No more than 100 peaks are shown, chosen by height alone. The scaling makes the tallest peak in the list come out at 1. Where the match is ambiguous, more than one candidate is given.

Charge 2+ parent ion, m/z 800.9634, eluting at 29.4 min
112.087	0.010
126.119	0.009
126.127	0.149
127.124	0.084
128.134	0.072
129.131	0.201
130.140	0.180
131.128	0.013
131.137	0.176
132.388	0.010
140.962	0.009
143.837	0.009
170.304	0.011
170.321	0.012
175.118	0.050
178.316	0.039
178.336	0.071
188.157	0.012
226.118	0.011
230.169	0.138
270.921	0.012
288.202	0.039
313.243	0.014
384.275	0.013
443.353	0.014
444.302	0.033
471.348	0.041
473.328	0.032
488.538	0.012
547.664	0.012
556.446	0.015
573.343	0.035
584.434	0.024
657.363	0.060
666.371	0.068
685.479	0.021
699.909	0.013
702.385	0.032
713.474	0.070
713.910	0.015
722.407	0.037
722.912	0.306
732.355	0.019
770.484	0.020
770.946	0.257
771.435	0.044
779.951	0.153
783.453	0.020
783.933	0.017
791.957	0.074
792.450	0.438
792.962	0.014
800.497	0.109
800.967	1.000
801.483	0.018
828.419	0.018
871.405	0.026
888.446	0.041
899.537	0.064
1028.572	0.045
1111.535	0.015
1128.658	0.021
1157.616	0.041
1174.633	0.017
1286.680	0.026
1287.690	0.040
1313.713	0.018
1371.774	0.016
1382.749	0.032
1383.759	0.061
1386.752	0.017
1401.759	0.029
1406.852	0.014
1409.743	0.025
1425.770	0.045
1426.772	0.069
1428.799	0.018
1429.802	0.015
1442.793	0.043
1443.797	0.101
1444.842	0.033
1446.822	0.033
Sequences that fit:
1. K[TMT6plex]LLEGEEERLR (90%)
2. [TMT6plex]-KLLEGEEERLR (5%)
The fragments leave the site open.
Molecular formula: C66[13C]4H122N19[15N]O22; Monoisotopic mass: 1599.9147 Da; Precursor error: -1.5 ppm; Bond coverage: 9 of 10; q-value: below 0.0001; Measured neutral mass: 1599.912 Da
What each peak is for the first candidate: immonium R-NH3 = 112.087, tag reporter = 126.119, tag reporter = 126.127, tag reporter = 127.124, tag reporter = 128.134, tag reporter = 129.131, tag reporter = 130.140, tag reporter = 131.137, y1 = 175.118, whole tag = 230.169, y2 = 288.202, a2 = 443.353, y3 = 444.302, b2 = 471.348, y4 = 573.343, b3 = 584.434, b9^2 = 657.363, a4 = 685.479, y5 = 702.385, b4 = 713.474, b10^2 = 713.910, b5 = 770.484, parent-H2O^2 = 791.957, parent-NH3^2 = 792.450, y7 = 888.446, b6 = 899.537, b7 = 1028.572, b8 = 1157.616, b9 = 1313.713

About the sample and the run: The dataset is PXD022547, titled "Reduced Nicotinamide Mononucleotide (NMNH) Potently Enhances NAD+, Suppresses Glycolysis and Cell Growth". Sample origin: Homo sapiens. Recorded for this sample: material: cultured cells. The sample was digested using trypsin. Fragmentation: HCD; instrument: Orbitrap Fusion Lumos.